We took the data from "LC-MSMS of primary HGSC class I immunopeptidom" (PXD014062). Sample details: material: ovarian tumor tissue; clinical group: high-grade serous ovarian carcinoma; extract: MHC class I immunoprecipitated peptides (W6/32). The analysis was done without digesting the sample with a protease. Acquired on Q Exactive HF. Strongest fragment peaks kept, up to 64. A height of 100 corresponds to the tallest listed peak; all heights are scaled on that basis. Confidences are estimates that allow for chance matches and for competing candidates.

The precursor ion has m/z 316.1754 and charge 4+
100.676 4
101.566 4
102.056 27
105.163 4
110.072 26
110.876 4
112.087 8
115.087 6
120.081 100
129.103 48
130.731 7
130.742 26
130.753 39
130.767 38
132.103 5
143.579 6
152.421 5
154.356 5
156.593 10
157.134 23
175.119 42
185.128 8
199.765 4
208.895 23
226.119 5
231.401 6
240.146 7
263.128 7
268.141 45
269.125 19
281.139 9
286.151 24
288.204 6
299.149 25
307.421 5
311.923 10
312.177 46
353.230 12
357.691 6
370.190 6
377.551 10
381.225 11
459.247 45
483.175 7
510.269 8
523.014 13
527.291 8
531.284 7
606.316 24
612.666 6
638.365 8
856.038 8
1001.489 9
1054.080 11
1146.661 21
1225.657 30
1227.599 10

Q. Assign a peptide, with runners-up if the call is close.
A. ERLEKFFHR, high, 99%

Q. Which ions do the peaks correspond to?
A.
| m/z | ion |
|---|---|
| 102.06 | a1 |
| 110.07 | Imm-H |
| 112.09 | Imm-R-NH3 |
| 120.08 | Imm-F |
| 143.58 | b2++ |
| 156.59 | y2++ |
| 175.12 | y1 |
| 268.14 | b2-H2O |
| 269.13 | b2-NH3 |
| 286.15 | b2 |
| 311.92 | parent-NH3++++ |
| 312.18 | y2 |
| 381.23 | b3-H2O |
| 459.25 | y3 |
| 510.27 | b4-H2O |
| 606.32 | y4 |
| 638.37 | b5-H2O |

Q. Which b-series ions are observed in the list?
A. b2.